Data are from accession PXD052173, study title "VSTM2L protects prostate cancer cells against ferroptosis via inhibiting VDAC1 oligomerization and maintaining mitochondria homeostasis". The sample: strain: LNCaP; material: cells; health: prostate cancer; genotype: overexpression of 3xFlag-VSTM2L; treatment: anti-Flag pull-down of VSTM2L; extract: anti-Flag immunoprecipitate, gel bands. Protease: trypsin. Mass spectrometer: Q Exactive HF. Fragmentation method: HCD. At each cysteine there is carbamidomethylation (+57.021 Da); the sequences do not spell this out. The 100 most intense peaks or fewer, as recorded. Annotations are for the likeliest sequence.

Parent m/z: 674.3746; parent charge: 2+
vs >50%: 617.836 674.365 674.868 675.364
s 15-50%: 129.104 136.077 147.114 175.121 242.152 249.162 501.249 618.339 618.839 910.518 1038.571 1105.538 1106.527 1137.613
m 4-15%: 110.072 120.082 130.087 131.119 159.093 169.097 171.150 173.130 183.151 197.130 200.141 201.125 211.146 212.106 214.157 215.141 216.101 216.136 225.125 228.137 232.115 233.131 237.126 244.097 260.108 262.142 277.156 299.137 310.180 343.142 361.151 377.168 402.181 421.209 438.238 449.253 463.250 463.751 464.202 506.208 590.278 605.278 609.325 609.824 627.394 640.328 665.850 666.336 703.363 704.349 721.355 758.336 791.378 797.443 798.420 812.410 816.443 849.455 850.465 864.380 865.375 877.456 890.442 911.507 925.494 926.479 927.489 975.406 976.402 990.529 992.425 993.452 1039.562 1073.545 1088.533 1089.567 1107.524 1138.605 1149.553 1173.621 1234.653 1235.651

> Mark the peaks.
[(147.114, "y(1) +K"), (310.180, "y(2) +Y"), (438.238, "y(3) +Q"), (721.355, "y(6) +PAD"), (877.456, "y(7) +R"), (990.529, "y(8) +I"), (1137.613, "y(9) +F"), (1234.653, "y(10) +P"), (617.836, "y(10)^2"), (211.146, "b(2) +IP"), (627.394, "b(5) +FIR"), (910.518, "b(8) +PAD"), (1038.571, "b(9) +Q"), (129.104, "y(1)-H2O"), (130.087, "y(1)-NH3"), (421.209, "y(3)-NH3"), (609.325, "y(10)-NH3^2"), (183.151, "a(2)"), (665.850, "prec-NH3^2"), (120.082, "imm. F"), (136.077, "imm. Y"), (609.824, "y(10)-NH3^2 iso1"), (618.339, "y(10)^2 iso1"), (618.839, "y(10)^2 iso2"), (1235.651, "y(10) iso1")]

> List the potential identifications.
IPFIRPADQYK
How sure: almost certain
Lower-ranked matches: none

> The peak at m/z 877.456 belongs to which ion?
The peak at m/z 877.456 is assigned to y(7), which represents the last 7 residues (RPADQYK), charge 1+.

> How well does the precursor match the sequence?
That is an error of 0.0 ppm, since the calculated m/z is 674.3746.

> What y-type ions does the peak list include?
y1, y2, y3, y6, y7, y8, y9 and y10.

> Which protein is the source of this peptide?
Unconventional myosin-VI (MYO6, Q9UM54), residues 1182 to 1192.